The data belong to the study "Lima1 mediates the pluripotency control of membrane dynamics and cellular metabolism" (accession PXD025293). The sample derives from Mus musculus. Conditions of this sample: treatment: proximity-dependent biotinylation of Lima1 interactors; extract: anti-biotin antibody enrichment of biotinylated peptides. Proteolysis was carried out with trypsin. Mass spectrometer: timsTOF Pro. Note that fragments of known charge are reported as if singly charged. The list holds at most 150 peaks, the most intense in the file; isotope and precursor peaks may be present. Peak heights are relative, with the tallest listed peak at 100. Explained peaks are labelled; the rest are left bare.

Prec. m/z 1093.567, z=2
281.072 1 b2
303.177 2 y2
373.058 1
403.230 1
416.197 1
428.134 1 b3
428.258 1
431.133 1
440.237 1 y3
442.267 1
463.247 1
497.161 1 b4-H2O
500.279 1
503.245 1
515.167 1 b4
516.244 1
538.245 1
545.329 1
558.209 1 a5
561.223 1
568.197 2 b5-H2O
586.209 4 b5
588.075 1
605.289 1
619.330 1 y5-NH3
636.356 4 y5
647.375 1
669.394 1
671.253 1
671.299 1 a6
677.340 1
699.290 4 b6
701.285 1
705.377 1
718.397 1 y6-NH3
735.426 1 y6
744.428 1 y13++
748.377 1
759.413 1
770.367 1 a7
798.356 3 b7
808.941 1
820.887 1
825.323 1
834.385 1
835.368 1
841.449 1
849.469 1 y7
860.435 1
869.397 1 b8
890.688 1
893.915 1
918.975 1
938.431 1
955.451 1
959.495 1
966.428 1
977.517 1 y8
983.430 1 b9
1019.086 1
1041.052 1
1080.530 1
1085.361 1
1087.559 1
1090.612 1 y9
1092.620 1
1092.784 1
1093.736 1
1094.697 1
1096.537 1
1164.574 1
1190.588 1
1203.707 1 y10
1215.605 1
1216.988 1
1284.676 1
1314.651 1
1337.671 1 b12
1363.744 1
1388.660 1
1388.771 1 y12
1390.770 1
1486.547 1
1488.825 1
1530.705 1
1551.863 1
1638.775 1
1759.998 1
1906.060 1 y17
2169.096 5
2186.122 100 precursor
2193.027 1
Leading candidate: C(+39.99)HFSALVANIIQNVPVHQR
Certainty: low
Observed mass: 2185.119 Da